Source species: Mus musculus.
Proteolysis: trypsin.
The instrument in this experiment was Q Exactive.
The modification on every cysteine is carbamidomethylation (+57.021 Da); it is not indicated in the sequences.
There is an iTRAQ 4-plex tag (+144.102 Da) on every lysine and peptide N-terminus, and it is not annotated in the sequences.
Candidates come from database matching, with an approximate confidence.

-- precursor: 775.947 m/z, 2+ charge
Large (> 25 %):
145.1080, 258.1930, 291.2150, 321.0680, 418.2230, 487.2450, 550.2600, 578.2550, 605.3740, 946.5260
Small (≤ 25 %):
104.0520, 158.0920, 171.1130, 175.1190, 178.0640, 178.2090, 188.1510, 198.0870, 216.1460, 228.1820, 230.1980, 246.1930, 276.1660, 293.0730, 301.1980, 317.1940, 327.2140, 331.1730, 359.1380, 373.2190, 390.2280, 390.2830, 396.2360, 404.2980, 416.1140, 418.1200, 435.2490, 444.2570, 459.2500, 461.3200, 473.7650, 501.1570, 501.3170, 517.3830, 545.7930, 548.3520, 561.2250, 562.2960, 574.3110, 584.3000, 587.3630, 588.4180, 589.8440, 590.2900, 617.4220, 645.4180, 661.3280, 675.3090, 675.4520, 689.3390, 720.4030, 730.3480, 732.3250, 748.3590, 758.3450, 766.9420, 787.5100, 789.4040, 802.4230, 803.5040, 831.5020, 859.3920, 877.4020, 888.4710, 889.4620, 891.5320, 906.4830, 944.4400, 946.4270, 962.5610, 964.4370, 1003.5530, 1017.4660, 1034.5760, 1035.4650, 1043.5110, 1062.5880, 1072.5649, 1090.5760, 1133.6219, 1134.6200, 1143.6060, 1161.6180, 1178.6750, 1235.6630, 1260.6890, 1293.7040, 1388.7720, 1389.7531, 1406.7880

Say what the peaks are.
y1 +K = 291.2150, y2 +V = 390.2830, y3 +A = 461.3200, y4 +S = 548.3520, y5 +G = 605.3740, y6 +D = 720.4030, y7 +W = 906.4830, y8 +K = 1178.6750, y8^2 = 589.8440, y9 +D = 1293.7040, b1 +I = 258.1930, b2 +D = 373.2190, b3 +K = 645.4180, b4 +W = 831.5020, b5 +D = 946.5260, b5^2 = 473.7650, b6 +G = 1003.5530, b7 +S = 1090.5760, b7^2 = 545.7930, b8 +A = 1161.6180, b9 +V = 1260.6890, y5-H2O = 587.3630, y7-H2O = 888.4710, y7-NH3 = 889.4620, b7-H2O = 1072.5649, b8-H2O = 1143.6060, a1 = 230.1980, a3 = 617.4220, a4 = 803.5040, a7 = 1062.5880, a8 = 1133.6219, parent-H2O^2 = 766.9420, internal WDG = 359.1380, internal DKW = 574.3110, internal DKWD = 689.3390, cleaved tag = 145.1080, a8 13C = 1134.6200

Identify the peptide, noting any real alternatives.
- IDKWDGSAVK - 99%

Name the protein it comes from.
Signal peptidase complex subunit 2 (Spcs2, Q9CYN2), residues 48 to 57.

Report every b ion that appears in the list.
b1, b2, b3, b4, b5, b6, b7, b8 and b9.